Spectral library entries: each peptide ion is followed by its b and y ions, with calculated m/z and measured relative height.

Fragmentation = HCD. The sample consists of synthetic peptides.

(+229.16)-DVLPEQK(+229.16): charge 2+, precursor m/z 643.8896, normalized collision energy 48
345.197	999	b1
376.276	90	y1
444.266	270	b2
504.334	60	y2
557.350	70	b3
633.377	20	y3
730.430	80	y4

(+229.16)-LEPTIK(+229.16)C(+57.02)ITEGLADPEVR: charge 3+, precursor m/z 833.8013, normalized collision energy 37
175.119	110	y1
274.187	300	y2
343.254	100	b1
472.297	200	b2
500.283	999	y4
570.873	50	b6++
650.889	70	b7++
670.397	20	b4
707.431	60	b8++
757.954	40	b9++
783.481	20	b5
822.476	60	b10++
850.987	70	b11++
856.452	30	y8
858.961	10	y13++
907.529	50	b12++
915.503	10	y14++
943.047	30	b13++
985.495	10	y9
1000.561	330	b14++
1014.553	50	y16++
1079.075	10	y17++
1086.543	30	y10
1113.608	20	b16++
1359.657	10	y12

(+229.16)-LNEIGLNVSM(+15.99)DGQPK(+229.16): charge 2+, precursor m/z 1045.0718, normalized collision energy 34
343.254	180	b1
376.276	90	y1
457.297	110	b2
473.328	999	y2
586.340	390	b3
601.387	20	y3
658.409	420	y4
699.424	230	b4
756.445	150	b5
773.435	50	y5
869.529	120	b6
983.572	140	b7
1007.503	30	y7
1082.641	80	b8
1169.673	30	b9
1220.614	10	y9
1390.720	20	y11
1431.735	20	b11

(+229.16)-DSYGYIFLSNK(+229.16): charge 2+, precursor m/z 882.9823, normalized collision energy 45
345.197	859	b1
376.276	300	y1
432.229	609	b2
490.319	180	y2
577.351	270	y3
595.292	360	b3
652.314	999	b4
690.435	110	y4
815.377	819	b5
837.503	120	y5
928.461	270	b6
950.587	50	y6
1075.530	120	b7
1188.614	20	b8

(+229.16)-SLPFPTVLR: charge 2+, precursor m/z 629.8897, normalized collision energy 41
175.119	789	y1
288.203	110	y2
293.190	10	y5++
317.202	999	b1
387.271	60	y3
430.286	829	b2
488.319	20	y4
527.339	90	b3
585.372	240	y5
674.407	819	b4
732.440	70	y6
771.460	10	b5
829.493	609	y7
872.508	180	b6
942.577	120	y8
971.576	50	b7

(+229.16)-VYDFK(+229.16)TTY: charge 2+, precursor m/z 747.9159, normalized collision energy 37
329.239	460	b1
492.302	180	b2
556.331	130	b5++
606.855	110	b6++
607.329	999	b3
657.379	90	b7++
741.434	220	y4
754.397	210	b4
888.503	609	y5
1003.530	220	y6
1166.593	440	y7